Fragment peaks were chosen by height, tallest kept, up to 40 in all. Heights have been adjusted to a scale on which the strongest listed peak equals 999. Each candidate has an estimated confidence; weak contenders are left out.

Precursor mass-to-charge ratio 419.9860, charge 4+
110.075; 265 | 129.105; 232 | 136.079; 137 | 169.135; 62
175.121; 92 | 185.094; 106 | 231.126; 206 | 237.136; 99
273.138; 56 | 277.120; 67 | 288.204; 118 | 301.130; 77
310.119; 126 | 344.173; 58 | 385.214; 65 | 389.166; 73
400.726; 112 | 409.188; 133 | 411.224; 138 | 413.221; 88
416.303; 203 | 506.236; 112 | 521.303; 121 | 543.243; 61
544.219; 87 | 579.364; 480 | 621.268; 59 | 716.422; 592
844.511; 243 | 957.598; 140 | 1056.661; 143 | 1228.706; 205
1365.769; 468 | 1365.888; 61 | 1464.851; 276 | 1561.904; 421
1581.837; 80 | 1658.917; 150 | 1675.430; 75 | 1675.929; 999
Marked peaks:
* 175.121 = y1
* 185.094 = a2
* 237.136 = internal VH
* 288.204 = y2
* 301.130 = internal HY
* 416.303 = y3
* 506.236 = b5
* 521.303 = y13(3+)
* 579.364 = y4
* 621.268 = b6
* 716.422 = y5
* 844.511 = y6
* 957.598 = y7
* 1056.661 = y8
* 1228.706 = y10
* 1365.769 = y11
* 1464.851 = y12
* 1561.904 = y13
ID: DPVHGDVIKHYKIR
Match confidence: 0.99
Mods: none; Calculated mass: 1675.9158 Da; Bond coverage: 13 of 13; Organism: Homo sapiens; Precursor neutral mass: 1675.915 Da; Order not shown by the fragments: none

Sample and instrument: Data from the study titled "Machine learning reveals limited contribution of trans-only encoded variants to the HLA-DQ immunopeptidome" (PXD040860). organism=Homo sapiens. Experimental condition: run type: fraction series; strain: IHW09100; material: HLA-homozygous B lymphoblastoid cells; medium: RPMI with 15% fetal bovine serum and sodium pyruvate; extract: HLA-DQ-bound peptides (SPVL3 antibody affinity eluate); fraction: RP-HPLC fraction 18. Keep in mind that nobody digested this sample with a protease before measuring it. Acquisition was done on TripleTOF 5600.